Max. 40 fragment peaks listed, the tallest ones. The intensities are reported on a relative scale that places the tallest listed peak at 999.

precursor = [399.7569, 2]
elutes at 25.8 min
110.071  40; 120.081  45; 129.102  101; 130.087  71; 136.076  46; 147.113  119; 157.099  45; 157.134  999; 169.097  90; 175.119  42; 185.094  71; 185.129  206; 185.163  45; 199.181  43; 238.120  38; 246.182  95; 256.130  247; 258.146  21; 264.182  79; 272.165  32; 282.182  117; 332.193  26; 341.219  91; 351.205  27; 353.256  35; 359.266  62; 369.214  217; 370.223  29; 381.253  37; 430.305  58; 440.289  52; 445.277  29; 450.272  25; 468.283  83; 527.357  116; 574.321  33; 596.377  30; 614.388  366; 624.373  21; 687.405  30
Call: AISPALVK
Assignment confidence: 99%
Modified residues: none
Calculated mass: 797.5011 Da
Error: -2.3 ppm
Matched intensity: 84%
Bonds covered: 6 of 7
Residues the ladder does not order: A1-I2
Identified fragments:
- 147.113: y(1)
- 246.182: y(2)
- 359.266: y(3)
- 430.305: y(4)
- 527.357: y(5)
- 264.182: y(5)^2+
- 614.388: y(6)
- 185.129: b(2)
- 272.165: b(3)
- 369.214: b(4)
- 129.102: y(1)-H2O
- 130.087: y(1)-NH3
- 596.377: y(6)-H2O
- 351.205: b(4)-H2O
- 157.134: a(2)
- 341.219: a(4)
- 157.099: int SP-CO
- 169.097: int PA
- 185.094: int SP
- 238.120: int SPA-H2O
- 256.130: int SPA
- 282.182: int PAL
- 381.253: int PALV

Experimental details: The proteins underwent trypsin digestion. Precursors were fragmented using HCD.